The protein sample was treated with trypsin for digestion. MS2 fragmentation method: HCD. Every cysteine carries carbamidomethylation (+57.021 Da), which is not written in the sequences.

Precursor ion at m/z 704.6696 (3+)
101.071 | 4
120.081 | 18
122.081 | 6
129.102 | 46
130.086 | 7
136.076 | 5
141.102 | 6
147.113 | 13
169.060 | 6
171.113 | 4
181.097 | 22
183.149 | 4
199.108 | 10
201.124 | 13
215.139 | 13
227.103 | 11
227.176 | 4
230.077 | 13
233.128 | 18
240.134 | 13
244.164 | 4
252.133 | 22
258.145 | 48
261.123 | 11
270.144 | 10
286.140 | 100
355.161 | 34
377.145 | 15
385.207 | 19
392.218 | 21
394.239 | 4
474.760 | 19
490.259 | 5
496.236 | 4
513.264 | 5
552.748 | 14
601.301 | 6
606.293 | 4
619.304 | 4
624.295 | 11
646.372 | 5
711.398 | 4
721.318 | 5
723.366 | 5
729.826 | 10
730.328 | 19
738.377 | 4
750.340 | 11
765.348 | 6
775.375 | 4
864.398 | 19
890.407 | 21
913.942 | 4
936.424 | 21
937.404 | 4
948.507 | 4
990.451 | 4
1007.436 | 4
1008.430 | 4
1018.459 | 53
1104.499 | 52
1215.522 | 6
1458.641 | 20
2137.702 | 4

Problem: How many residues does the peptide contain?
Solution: Residue count: 20.

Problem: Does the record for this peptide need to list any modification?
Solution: Yes, namely acetylation on the N-terminus.

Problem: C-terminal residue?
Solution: Lysine, symbol K.

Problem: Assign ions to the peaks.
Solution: 147.113 y1 +K | 490.259 y4 +NQT | 619.304 y5 +E | 750.340 y6 +M | 936.424 y8 +GE | 1007.436 y9 +A | 1104.499 y10 +P | 552.748 y10 2+ | 1458.641 y13 +PEQ | 729.826 y13 2+ | 765.348 y14 2+ +A | 864.398 y16 2+ +PT | 913.942 y17 2+ +V | 286.140 b3 +(ac)-SGV | 385.207 b4 +V | 129.102 y1-H2O | 130.086 y1-NH3 | 601.301 y5-H2O | 1215.522 y11-NH3 | 721.318 y13-NH3 2+ | 169.060 b2-H2O | 258.145 a3 | 171.113 internal PT-CO | 181.097 internal PT-H2O | 199.108 internal PT | 227.103 internal PE | 252.133 internal PTA-H2O | 270.144 internal PTA | 355.161 internal PEQ | 496.236 internal PTAPE | 624.295 internal PTAPEQ | 101.071 imm. Q

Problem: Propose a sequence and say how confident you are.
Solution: (ac)-SGVVPTAPEQPAGEMENQTK
ID confidence: 99%
Alternatives: none found

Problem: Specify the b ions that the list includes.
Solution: b3 and b4.

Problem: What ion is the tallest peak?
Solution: m/z 286.140 is identified as b3, representing the first 3 residues (SGV), charge 1+.